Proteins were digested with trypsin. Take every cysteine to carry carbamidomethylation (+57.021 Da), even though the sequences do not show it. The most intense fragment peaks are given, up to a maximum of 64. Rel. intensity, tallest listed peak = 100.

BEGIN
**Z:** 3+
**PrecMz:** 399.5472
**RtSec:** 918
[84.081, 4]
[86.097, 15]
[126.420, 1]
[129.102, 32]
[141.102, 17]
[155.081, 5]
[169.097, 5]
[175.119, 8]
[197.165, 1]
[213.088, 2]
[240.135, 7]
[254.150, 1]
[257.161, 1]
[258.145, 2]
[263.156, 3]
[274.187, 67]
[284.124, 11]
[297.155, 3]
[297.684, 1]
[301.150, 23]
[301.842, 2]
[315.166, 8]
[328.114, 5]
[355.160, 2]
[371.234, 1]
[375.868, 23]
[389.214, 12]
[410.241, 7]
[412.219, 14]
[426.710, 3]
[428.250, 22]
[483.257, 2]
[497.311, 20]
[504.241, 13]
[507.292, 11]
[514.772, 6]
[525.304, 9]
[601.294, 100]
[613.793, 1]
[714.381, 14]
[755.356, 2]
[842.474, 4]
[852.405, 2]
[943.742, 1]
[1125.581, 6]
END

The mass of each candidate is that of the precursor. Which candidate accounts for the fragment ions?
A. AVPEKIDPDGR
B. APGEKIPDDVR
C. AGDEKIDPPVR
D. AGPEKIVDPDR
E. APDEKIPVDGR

B, APGEKIPDDVR. Ion types: b and y; matched: 5 for A, 13 for B, 4 for C, 8 for D and 6 for E.

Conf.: 0.99
Labelled peaks: 601.294 (y5); 274.187 (y2); 375.868 (y10^3); 301.150 (y5^2); 428.250 (internal GEKI); 141.102 (a2); 86.097 (L/I immonium); 412.219 (internal PGEK); 714.381 (y6); 504.241 (y4); 389.214 (y3); 284.124 (internal PGE); 525.304 (internal PGEKI); 315.166 (internal GEK); 175.119 (y1); 240.135 (internal EK-H2O); 1125.581 (y10); 514.772 (y9^2); 169.097 (b2); 155.081 (internal PG); 328.114 (internal PDD); 842.474 (y7); 84.081 (K-NH3 immonium); 297.155 (internal GEK-H2O); 355.160 (b4); 483.257 (b5); 213.088 (internal PD); 258.145 (internal EK); 257.161 (y2-NH3)